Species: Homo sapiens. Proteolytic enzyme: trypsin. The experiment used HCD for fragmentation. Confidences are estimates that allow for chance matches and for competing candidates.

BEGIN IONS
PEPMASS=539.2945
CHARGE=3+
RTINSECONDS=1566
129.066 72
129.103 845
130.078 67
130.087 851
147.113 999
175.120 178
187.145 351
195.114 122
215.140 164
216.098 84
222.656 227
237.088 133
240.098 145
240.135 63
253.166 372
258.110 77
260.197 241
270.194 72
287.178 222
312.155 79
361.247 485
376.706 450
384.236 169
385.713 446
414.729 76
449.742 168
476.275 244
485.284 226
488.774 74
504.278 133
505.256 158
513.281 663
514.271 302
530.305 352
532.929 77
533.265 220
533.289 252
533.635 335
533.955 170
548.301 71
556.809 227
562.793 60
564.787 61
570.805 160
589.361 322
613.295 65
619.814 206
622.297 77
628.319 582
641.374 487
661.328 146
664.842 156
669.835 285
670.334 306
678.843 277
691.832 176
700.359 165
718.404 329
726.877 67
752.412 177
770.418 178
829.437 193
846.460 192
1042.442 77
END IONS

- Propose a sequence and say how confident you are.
  LRNEKEQELDTLK
Confidence in the match: very strong

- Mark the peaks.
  {"147.113": "y1", "130.087": "y1-NH3", "129.103": "y1-H2O", "513.281": "b4", "628.319": "b10++", "641.374": "b5", "361.247": "y3", "376.706": "b6-H2O++", "385.713": "b6++", "253.166": "b2-NH3", "187.145": "internal-TL-CO", "718.404": "y6", "589.361": "y5", "670.334": "b11-NH3++", "514.271": "b8++", "669.835": "b11-H2O++", "678.843": "b11++", "533.289": "parent-H2O+++", "476.275": "y4", "260.197": "y2", "485.284": "a4", "619.814": "b10-NH3++", "829.437": "y7-NH3", "846.460": "y7", "770.418": "b6", "752.412": "b6-H2O", "384.236": "b3", "449.742": "b7++", "215.140": "internal-TL", "570.805": "b9++", "505.256": "b8-H2O++", "664.842": "y11-H2O++", "240.098": "internal-EQ-H2O", "258.110": "internal-EQ", "414.729": "y7-H2O++", "270.194": "b2", "726.877": "b12-NH3++"}

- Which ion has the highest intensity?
  The peak at m/z 147.113 is assigned to y1, which represents the last residue (K), charge 1+.

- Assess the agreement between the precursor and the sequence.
  That is an error of +2.5 ppm, since the calculated m/z is 539.2932.

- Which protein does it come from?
  DNA topoisomerase 2-alpha (TOP2A, P11388), residues 1147 to 1159.